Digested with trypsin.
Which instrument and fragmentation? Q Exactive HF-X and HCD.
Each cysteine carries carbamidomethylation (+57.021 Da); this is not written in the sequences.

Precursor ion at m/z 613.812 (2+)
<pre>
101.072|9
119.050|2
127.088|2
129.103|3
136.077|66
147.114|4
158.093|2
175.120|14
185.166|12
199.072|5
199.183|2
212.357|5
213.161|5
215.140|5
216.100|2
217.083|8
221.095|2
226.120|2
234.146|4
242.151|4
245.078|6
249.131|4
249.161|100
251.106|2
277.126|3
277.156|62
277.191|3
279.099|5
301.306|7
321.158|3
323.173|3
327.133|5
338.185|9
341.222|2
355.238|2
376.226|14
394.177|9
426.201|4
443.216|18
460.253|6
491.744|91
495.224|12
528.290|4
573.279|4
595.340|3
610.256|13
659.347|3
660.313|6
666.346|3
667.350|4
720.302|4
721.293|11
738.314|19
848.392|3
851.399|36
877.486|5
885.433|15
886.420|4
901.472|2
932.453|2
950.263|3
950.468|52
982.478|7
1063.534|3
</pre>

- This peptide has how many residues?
  10 residues long.

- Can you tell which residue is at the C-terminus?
  K, that is, lysine.

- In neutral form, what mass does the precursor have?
  1225.609 Da, from (m/z − 1.00728) × 2.

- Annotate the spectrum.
  147.114 is y1 +K; 234.146 is y2 +S; 394.177 is y3 +C; 495.224 is y4 +T; 610.256 is y5 +D; 738.314 is y6 +Q; 851.399 is y7 +L; 426.201 is y7 2+; 950.468 is y8 +V; 277.156 is b2 +YI; 376.226 is b3 +V; 129.103 is y1-H2O; 720.302 is y6-H2O; 721.293 is y6-NH3; 932.453 is y8-H2O; 249.161 is a2; 185.166 is IV-CO internal; 199.072 is DT-H2O internal; 213.161 is IV internal; 217.083 is DT internal; 242.151 is LQ internal; 341.222 is VLQ internal; 101.072 is immonium Q; 136.077 is immonium Y

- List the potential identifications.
  YIVLQDTCSK
Estimated probability: 99%

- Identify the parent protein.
  Collagen alpha-2(V) chain (COL5A2, P05997), residues 1443 to 1452.

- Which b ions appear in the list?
  b2 and b3.

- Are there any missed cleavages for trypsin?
  None present.